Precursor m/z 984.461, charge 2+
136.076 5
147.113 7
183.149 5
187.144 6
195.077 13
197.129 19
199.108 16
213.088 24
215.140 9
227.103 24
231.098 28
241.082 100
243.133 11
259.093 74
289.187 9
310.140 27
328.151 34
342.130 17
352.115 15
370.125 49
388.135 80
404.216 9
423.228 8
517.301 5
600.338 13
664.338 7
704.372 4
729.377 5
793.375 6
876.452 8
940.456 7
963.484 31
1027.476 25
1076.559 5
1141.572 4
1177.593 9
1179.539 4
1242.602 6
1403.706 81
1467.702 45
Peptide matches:
1. EEEIPETISFEM[Oxidation]LDAAK (prob. 0.99)
Calculated monoisotopic mass: 1966.9081 Da; Intensity explained: 87%; Protein: Protein FAM162A (Fam162a, Q9D6U8); Residues: 81-97; Measured neutral mass: 1966.907 Da
Ion assignments: y1 147.113, int. TI-CO 187.144, int. TI-H2O 197.129, int. PE-CO 199.108, int. TI 215.140, int. PE 227.103, a2 231.098, b2-H2O 241.082, int. EI 243.133, b2 259.093, y3 289.187, int. PET-H2O 310.140, int. PET 328.151, b3-H2O 370.125, b3 388.135, y4 404.216, y5 517.301, y6-CH4SO 600.338, y6 664.338, y7-CH4SO 729.377, y7 793.375, y8-CH4SO 876.452, y8 940.456, y9-CH4SO 963.484, y9 1027.476, y10-CH4SO 1076.559, y13-CH4SO 1403.706, y13 1467.702

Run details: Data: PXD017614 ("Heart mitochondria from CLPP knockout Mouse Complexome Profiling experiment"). Source organism: Mus musculus. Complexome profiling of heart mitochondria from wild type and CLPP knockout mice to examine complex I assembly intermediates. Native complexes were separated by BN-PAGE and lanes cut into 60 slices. Sample details: material: heart mitochondria; extract: digitonin, BN-PAGE gel slices. Protease for the digest: trypsin. Instrument used: Q Exactive. Where isotope peaks gave a fragment's charge, it was converted to its singly charged m/z.